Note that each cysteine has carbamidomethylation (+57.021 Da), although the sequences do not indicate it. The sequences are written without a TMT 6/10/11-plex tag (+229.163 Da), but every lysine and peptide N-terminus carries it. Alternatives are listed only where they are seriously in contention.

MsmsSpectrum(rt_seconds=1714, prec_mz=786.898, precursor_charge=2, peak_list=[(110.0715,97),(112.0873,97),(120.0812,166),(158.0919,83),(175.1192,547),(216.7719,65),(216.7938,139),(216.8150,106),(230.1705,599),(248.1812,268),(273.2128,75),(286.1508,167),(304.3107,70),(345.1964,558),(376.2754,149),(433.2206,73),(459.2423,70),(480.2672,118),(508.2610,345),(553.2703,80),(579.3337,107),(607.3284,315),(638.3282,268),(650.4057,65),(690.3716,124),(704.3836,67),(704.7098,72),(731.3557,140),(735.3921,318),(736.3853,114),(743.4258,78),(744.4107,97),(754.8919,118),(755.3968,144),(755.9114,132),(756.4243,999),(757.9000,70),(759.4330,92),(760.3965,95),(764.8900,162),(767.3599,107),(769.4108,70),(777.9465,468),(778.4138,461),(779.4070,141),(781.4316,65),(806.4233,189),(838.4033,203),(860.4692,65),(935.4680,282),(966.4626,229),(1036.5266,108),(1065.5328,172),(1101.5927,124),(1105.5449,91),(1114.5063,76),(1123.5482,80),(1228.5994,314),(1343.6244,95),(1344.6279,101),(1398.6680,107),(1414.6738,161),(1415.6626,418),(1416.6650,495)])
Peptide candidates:
1. DYVQAETSFQR [99%]
Elemental formula: C66[13C]4H106N17[15N]O23
Monoisotopic mass: 1571.7783 Da
Explained intensity: 47%
Bonds covered: 9 of 10
Precursor neutral mass: 1571.781 Da
Stretches of unproven order: F9-Q10
Assigned peaks: imm. R-NH3 at 112.09; imm. F at 120.08; y1-NH3 at 158.09; y1 at 175.12; cleaved tag at 230.17; y2-NH3 at 286.15; b1 at 345.20; y3-NH3 at 433.22; a2 at 480.27; b2 at 508.26; a3 at 579.33; b3 at 607.33; y5 at 638.33; b4 at 735.39; y6 at 767.36; b5 at 806.42; y7 at 838.40; b6 at 935.47; y8 at 966.46; b7 at 1036.53; y9 at 1065.53; b8-H2O at 1105.54; b8 at 1123.55; y10 at 1228.60; b10 at 1398.67

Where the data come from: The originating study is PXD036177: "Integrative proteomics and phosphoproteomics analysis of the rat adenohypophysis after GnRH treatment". The material is from Rattus norvegicus. Recorded for this sample: material: adenohypophysis; multiplexed conditions: negative control and GnRH (gonadorelin) treated. The digest was prepared with trypsin. Instrument: Q Exactive HF (fragmentation by HCD).